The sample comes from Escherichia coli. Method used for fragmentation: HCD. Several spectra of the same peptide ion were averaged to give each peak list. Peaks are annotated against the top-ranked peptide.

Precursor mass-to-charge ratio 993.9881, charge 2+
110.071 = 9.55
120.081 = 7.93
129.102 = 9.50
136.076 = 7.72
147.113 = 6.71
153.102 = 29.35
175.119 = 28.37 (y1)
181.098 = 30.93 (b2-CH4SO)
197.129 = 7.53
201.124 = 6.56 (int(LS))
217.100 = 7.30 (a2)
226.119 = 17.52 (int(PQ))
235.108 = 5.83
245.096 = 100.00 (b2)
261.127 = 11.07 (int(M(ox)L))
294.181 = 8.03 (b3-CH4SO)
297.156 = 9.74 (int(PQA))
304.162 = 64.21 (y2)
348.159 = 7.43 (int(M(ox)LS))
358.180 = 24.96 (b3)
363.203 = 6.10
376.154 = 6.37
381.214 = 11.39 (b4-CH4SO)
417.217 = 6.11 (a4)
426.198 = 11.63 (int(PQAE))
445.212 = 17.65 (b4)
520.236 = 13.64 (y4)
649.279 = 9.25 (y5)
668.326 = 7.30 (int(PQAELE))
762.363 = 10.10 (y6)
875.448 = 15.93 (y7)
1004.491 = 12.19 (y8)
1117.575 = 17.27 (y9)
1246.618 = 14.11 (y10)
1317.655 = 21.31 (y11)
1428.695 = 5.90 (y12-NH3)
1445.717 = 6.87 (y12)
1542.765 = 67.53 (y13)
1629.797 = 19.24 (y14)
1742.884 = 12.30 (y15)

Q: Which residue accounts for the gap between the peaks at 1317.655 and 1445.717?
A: Here the gap is 128.062, a match for glutamine (Q) with its residue mass of 128.059.

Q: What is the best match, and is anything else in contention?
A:
- PM(ox)LSPQAELELLETDER: almost certain, 99%